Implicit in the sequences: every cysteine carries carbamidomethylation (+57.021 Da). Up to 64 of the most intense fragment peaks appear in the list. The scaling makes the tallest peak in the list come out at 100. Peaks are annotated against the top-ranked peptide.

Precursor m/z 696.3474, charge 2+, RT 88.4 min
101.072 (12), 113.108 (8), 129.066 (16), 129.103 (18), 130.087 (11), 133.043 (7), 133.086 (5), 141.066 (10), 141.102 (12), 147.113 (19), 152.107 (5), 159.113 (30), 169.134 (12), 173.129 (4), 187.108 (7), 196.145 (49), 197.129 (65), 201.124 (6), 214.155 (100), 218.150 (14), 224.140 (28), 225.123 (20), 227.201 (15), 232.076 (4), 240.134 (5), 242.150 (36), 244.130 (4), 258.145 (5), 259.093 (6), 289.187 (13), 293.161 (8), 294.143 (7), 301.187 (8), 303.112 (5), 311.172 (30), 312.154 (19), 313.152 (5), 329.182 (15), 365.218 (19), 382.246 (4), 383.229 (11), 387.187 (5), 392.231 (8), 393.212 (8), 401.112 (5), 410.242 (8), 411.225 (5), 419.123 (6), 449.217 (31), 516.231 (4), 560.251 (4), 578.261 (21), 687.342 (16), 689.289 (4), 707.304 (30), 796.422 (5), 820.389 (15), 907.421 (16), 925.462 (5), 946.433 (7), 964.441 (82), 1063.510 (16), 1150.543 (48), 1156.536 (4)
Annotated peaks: 147.113 (y1) | 218.150 (y2) | 289.187 (y3) | 449.217 (y4) | 578.261 (y5) | 707.304 (y6) | 820.389 (y7) | 907.421 (y8) | 964.441 (y9) | 1063.510 (y10) | 1150.543 (y11) | 242.150 (b2) | 329.182 (b3) | 129.103 (y1-H2O) | 130.087 (y1-NH3) | 201.124 (y2-NH3) | 560.251 (y5-H2O) | 689.289 (y6-H2O) | 946.433 (y9-H2O) | 224.140 (b2-H2O) | 225.123 (b2-NH3) | 311.172 (b3-H2O) | 312.154 (b3-NH3) | 410.242 (b4-H2O) | 411.225 (b4-NH3) | 796.422 (b8-H2O) | 925.462 (b9-H2O) | 1156.536 (b11-H2O) | 101.072 (a1) | 214.155 (a2) | 301.187 (a3) | 687.342 (precursor-H2O^2) | 159.113 (int. SV-CO) | 187.108 (int. SV) | 232.076 (int. CA) | 240.134 (int. GSI-H2O) | 244.130 (int. SVG) | 258.145 (int. GSI) | 259.093 (int. EE) | 303.112 (int. CAA) | 387.187 (int. GSIE) | 401.112 (int. EEC-H2O) | 419.123 (int. EEC) | 133.043 (imm C(cam))
Putative IDs:
1) QLSVGSIEECAAK [0.99]
PTMs: only the fixed ones; Molecular formula: C57H98N16O22S; Calculated monoisotopic mass: 1390.6762 Da; Precursor mass error: +2.9 ppm; Explained intensity: 73%; Backbone bonds with an ion: 11 of 12; Precursor neutral mass: 1390.680 Da

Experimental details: The sample under study is from Canis lupus familiaris. Cleavage enzyme: trypsin. The data come from Q Exactive.